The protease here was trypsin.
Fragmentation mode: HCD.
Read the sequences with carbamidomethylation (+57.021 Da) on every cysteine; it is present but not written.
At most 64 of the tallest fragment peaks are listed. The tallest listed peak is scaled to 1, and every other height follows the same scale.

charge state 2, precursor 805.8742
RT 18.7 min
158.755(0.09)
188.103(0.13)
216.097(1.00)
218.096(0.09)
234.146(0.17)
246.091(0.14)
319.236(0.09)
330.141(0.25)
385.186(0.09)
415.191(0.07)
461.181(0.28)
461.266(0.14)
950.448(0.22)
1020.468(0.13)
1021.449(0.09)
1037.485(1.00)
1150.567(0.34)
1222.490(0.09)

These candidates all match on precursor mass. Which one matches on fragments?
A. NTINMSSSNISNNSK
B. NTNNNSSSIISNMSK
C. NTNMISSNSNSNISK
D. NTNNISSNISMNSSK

Answer: C
Matching the b and y ions to the spectrum gives 4 for A, 3 for B, 8 for C and 3 for D.

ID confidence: 99%
Fragment annotation:
188.10: a2
216.10: b2
218.10: NM-CO internal
234.15: y2
246.09: NM internal
330.14: b3
461.18: b4
461.27: y4
950.45: y9
1020.47: y10-NH3
1037.49: y10
1150.57: y11